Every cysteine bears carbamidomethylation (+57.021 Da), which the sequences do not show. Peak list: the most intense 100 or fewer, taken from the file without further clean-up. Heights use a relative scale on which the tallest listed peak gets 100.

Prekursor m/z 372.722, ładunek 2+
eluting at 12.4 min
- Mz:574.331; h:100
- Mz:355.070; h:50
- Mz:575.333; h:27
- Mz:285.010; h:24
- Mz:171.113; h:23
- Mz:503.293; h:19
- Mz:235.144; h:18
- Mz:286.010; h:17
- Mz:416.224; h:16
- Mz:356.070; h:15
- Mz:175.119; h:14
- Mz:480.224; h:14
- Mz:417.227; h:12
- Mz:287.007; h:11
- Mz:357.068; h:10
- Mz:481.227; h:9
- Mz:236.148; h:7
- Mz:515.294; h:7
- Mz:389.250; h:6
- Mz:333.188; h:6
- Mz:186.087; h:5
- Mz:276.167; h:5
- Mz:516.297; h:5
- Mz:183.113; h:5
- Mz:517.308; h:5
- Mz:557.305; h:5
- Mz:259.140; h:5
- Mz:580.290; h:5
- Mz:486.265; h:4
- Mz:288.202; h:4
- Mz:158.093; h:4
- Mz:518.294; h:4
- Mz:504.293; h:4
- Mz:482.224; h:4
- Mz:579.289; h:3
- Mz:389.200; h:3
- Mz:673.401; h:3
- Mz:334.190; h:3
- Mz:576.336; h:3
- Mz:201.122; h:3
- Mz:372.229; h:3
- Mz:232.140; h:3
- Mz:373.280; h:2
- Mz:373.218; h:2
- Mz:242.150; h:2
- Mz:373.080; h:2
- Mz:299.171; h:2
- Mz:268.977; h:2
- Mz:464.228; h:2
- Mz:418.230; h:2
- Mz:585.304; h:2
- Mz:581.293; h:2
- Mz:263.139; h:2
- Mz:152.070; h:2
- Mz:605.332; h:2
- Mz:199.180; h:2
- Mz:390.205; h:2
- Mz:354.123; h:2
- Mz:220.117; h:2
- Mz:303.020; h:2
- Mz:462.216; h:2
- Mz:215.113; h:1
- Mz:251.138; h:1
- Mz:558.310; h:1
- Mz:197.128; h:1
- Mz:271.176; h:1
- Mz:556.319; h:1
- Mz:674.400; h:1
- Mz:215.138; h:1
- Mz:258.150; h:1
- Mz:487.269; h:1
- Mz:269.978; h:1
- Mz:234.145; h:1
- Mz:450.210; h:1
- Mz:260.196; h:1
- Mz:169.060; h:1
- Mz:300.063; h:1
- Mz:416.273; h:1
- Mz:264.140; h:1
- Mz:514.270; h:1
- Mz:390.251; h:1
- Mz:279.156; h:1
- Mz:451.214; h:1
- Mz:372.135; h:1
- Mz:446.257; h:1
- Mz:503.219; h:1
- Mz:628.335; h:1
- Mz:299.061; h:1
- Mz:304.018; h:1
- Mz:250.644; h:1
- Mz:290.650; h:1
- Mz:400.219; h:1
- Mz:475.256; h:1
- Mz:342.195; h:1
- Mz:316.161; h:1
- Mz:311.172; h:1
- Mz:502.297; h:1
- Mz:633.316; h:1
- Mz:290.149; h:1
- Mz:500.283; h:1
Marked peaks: y1-NH3 (158.093) | b2 (171.113) | y1 (175.119) | int(AN) (186.087) | int(LT-H2O) (197.128) | int(LT) (215.138) | b3 (242.150) | y2-NH3 (259.140) | y2 (276.167) | y5-NH3 2+ (279.156) | int(ANL) (299.171) | y3 (389.250) | y3 isotope (390.251) | int(ANLT) (400.219) | y4-NH3 (486.265) | y4-NH3 isotope (487.269) | y4 (503.293) | y4 isotope (504.293) | y5-H2O (556.319) | y5-NH3 (557.305) | y5-NH3 isotope (558.310) | y5 (574.331) | y5 isotope (575.333) | y5 2nd isotope (576.336) | y6 (673.401) | y6 isotope (674.400)
Rank 1: AVANLTR (confidence 0.99)
Mods: none
Monoisotopic mass: 743.4290 Da
Explained intensity: 43%
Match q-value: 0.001
Precursor neutral mass: 743.429 Da
Order not fixed by the main ion series: none

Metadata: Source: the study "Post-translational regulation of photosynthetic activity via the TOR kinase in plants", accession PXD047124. The sample under study is from Nicotiana benthamiana. Recorded for this sample: material: leaf; treatment: biotin labelling; time: 30 min; extract: streptavidin enrichment of biotinylated proteins. The sample was digested using trypsin. The peptide ions were fragmented by HCD; the mass spectrometer was Q Exactive.